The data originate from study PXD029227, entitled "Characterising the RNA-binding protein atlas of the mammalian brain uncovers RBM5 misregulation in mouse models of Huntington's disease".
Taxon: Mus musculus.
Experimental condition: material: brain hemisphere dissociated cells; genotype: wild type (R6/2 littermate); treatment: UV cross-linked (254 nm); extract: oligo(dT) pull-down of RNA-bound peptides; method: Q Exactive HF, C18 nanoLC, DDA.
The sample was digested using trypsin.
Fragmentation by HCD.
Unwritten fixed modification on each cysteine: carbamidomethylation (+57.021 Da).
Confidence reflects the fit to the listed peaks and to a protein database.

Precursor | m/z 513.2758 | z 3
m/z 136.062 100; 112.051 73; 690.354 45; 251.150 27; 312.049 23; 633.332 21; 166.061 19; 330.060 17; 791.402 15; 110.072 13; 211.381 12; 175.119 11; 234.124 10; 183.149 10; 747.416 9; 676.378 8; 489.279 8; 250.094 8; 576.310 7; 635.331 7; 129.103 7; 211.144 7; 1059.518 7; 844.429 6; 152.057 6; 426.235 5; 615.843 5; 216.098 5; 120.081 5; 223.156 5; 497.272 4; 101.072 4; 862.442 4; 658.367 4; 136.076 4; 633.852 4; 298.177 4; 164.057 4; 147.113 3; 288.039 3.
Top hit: IHPLSQATGGSSNIR
Posterior probability: 99%
Monoisotopic mass: 1536.8009 Da; Cleavages seen: 8 of 14; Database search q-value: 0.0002; Observed mass: 1536.806 Da
Ions assigned: imm Q at 101.072 | imm H at 110.072 | y1+ at 175.119 | internal TGG at 216.098 | a2+ at 223.156 | b2+ at 251.150 | internal PLS at 298.177 | internal PLSQ at 426.235 | y4+ at 489.279 | internal PLSQA at 497.272 | y5+ at 576.310 | y6+ at 633.332 | y13-H2O++ at 635.331 | b6-H2O+ at 658.367 | b6+ at 676.378 | y7+ at 690.354 | b7+ at 747.416 | y8+ at 791.402 | y9-H2O+ at 844.429 | y9+ at 862.442 | y11-H2O+ at 1059.518